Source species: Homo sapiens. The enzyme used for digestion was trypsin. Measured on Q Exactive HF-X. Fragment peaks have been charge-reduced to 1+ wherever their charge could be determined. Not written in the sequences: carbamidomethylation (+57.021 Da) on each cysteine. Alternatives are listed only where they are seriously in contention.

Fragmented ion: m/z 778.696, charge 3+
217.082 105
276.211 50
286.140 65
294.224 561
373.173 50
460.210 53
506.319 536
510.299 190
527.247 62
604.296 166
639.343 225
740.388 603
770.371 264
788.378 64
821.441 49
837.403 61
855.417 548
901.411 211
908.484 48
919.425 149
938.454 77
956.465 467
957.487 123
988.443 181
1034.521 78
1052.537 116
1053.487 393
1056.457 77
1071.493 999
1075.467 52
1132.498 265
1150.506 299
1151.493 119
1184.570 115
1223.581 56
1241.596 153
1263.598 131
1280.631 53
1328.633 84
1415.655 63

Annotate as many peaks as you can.
* 294.224 = y2
* 510.299 = y4
* 639.343 = y5
* 740.388 = y6
* 855.417 = y7
* 956.465 = y8
* 1071.493 = y9
* 1184.570 = y10
* 1241.596 = y11
* 1328.633 = y12
* 1415.655 = y13
* 276.211 = b2
* 604.296 = b4
* 788.378 = b6
* 919.425 = b7
* 460.210 = b7++
* 1150.506 = b10
* 1263.598 = b11
* 837.403 = y7-H2O
* 938.454 = y8-H2O
* 1053.487 = y9-H2O
* 527.247 = y9-H2O++
* 1223.581 = y11-H2O
* 506.319 = b4-H3PO4
* 770.371 = b6-H2O
* 821.441 = b7-H3PO4
* 901.411 = b7-H2O
* 908.484 = b8-H3PO4
* 988.443 = b8-H2O
* 1075.467 = b9-H2O
* 1052.537 = b10-H3PO4
* 1132.498 = b10-H2O
* 1280.631 = b12-H3PO4
* 217.082 = internal DT
* 286.140 = internal GLD
* 373.173 = internal SGLD

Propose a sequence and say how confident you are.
{"LR(+6)FT(ph)PSMSSGLDTDTETDLR(+6)": 0.99}

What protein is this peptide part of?
Cyclin-L2 (CCNL2, Q96S94), residues 59 to 78.

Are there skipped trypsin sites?
Missed sites: 0.

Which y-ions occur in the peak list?
y2, y4, y5, y6, y7, y8, y9, y10, y11, y12 and y13.